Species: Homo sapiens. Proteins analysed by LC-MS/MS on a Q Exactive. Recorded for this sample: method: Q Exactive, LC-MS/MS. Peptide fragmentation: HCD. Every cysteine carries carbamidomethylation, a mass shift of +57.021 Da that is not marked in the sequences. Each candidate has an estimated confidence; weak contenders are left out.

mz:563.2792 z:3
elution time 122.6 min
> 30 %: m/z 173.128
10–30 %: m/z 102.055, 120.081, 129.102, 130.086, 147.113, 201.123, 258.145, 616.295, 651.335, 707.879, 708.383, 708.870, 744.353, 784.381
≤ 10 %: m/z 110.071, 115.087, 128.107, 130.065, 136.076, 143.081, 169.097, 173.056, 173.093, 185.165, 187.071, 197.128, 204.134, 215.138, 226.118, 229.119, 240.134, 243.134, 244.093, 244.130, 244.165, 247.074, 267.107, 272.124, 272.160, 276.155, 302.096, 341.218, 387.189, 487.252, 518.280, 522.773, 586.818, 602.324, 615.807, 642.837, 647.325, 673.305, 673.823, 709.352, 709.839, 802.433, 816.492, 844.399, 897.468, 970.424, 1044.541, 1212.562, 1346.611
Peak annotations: 102.055 Imm-E; 110.071 Imm-H; 115.087 int. AA-CO; 120.081 Imm-F; 129.102 y1-H2O; 130.086 y1-NH3; 143.081 int. AA; 147.113 y1; 173.056 int. DG; 173.128 a2; 187.071 int. AD; 201.123 b2; 215.138 int. EL-CO; 243.134 int. EL; 244.093 int. ADG; 244.165 a3; 258.145 y2-H2O; 267.107 int. HE; 272.160 b3; 276.155 y2; 302.096 int. DGE; 387.189 y3-H2O; 518.280 y4; 522.773 y8^2; 615.807 y10^2; 647.325 y5; 744.353 y13^2; 784.381 y6; 897.468 y7; 1044.541 y8
Top candidate: SIAADGEFLHELEEK (prob. 99%)
Monoisotopic mass: 1686.8101 Da
Precursor mass error: +3.4 ppm
Share of listed intensity explained: 63%
Bond coverage: 10 of 14
Protein match: Nuclear pore complex protein Nup155 (NUP155, O75694)
Position in protein: 1133-1147
Organism: Homo sapiens
Precursor neutral mass: 1686.816 Da
Residues the ladder does not order: S1-I2, A4-D5, G6-E7, L12-E13